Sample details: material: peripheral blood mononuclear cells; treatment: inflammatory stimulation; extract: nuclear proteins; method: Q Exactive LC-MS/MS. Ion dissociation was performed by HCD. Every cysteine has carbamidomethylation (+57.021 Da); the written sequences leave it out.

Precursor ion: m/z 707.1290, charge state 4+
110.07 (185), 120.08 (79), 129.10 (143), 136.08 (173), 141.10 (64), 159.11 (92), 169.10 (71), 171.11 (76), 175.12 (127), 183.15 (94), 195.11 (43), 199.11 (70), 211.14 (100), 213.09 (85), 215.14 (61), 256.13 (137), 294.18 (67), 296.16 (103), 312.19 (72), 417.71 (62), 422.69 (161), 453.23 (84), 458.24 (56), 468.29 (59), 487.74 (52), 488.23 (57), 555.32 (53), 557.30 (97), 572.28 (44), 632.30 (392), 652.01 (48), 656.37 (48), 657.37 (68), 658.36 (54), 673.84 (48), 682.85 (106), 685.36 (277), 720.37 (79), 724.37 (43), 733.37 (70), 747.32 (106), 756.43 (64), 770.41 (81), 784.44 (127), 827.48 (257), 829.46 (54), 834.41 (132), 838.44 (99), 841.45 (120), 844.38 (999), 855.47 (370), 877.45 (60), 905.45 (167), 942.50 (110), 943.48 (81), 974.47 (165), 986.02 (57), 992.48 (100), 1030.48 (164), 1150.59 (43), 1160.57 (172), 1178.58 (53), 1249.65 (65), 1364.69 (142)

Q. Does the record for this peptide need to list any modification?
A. No modifications to list.

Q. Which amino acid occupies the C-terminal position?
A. That is valine (V).

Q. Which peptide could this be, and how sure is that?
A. LRGTQEVAPPTPLTPTSHTANTSPRPV - 98%

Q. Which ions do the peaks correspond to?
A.
H immonium: 110.07
y2+: 215.14
int. TPL-H2O: 294.18
int. PPT: 296.16
int. TPL: 312.19
y4+: 468.29
y5+: 555.32
y6+: 656.37
a6+: 657.37
y13-H2O++: 673.84
y13++: 682.85
b6+: 685.36
y14-H2O++: 724.37
y14++: 733.37
a7+: 756.43
y7+: 770.41
b7+: 784.44
a8+: 827.48
y16++: 838.44
y8+: 841.45
b8+: 855.47
y9+: 942.50
y19++: 986.02
y13+: 1364.69

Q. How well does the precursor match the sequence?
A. The error is +1.3 ppm, given a calculated m/z of 707.1281.